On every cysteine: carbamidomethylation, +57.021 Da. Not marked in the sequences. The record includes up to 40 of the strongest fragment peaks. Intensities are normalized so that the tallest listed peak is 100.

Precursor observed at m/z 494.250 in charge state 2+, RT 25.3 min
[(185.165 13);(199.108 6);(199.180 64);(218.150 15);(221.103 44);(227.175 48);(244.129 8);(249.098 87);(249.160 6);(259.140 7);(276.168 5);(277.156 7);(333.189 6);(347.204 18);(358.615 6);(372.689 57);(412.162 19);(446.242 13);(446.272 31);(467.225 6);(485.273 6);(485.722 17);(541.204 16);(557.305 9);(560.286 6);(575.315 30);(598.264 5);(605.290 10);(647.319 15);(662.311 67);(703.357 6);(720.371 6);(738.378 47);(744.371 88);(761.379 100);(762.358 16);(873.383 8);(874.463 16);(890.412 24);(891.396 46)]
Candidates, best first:
* SGVPSNPAMK | 0.90
Modified residues: none; Chemical formula: C41H70N12O14S; Theoretical neutral mass: 986.4855 Da; Explained intensity: 19%; Cleavages seen: 4 of 9; Source protein: Homoserine O-acetyltransferase-like protein (CTHT_0004280, G0RZU9); Protein's organism: Chaetomium thermophilum
Ion assignments:
[(185.165 13) [?];(199.108 6) [?];(199.180 64) [?];(218.150 15) [?];(221.103 44) [?];(227.175 48) [?];(244.129 8) [b3];(249.098 87) [?];(249.160 6) [?];(259.140 7) [?];(276.168 5) [?];(277.156 7) [?];(333.189 6) [?];(347.204 18) [?];(358.615 6) [?];(372.689 57) [y7++];(412.162 19) [?];(446.242 13) [y4];(446.272 31) [?];(467.225 6) [?];(485.273 6) [?];(485.722 17) [?];(541.204 16) [?];(557.305 9) [?];(560.286 6) [y5];(575.315 30) [?];(598.264 5) [?];(605.290 10) [?];(647.319 15) [y6];(662.311 67) [?];(703.357 6) [?];(720.371 6) [?];(738.378 47) [?];(744.371 88) [y7];(761.379 100) [?];(762.358 16) [?];(873.383 8) [?];(874.463 16) [?];(890.412 24) [?];(891.396 46) [?]]

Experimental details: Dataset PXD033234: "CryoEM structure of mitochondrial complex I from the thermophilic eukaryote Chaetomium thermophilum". Sample species: Thermochaetoides thermophila. Recorded for this sample: material: purified mitochondrial complex I. Proteolytic enzyme: trypsin. The spectra come from Orbitrap Fusion Lumos, and fragmentation was by HCD.